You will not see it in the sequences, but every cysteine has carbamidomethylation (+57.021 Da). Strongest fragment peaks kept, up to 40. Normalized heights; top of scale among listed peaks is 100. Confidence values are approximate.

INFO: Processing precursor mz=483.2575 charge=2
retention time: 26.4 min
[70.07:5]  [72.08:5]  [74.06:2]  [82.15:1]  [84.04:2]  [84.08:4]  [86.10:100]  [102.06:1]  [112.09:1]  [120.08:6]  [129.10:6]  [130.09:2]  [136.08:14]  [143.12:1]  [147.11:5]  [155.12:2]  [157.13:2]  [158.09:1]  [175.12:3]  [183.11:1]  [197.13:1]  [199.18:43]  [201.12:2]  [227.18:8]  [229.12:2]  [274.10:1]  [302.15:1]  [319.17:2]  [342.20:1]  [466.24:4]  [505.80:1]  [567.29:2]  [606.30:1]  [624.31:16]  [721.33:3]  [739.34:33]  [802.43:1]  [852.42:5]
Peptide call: LLDGTFSGR (0.99)
Chemical formula: C42H68N12O14; Calculated monoisotopic mass: 964.4978 Da; Mass error: +2.7 ppm; Cleavages seen: 7 of 8; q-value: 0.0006
Interpreted peaks:
74.06 → imm. T
86.10 → imm. L/I
112.09 → imm. R-NH3
120.08 → imm. F
158.09 → y1-NH3
175.12 → y1
199.18 → a2
201.12 → int(LD-CO)
227.18 → b2
229.12 → int(LD)
274.10 → int(DGT)
302.15 → y3-NH3
319.17 → y3
342.20 → b3
466.24 → y4
567.29 → y5
606.30 → y6-H2O
624.31 → y6
721.33 → y7-H2O
739.34 → y7
852.42 → y8

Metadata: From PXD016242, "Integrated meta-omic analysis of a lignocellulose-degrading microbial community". Recorded for this sample: organism: SEM1b microbial consortium (Ruminiclostridium thermocellum, Coprothermobacter proteolyticus, Methanothermobacter thermautotrophicus and others); material: cells from culture; medium: spruce cellulose medium; time: 23 h. Protease: trypsin. Acquisition: HCD on Q Exactive.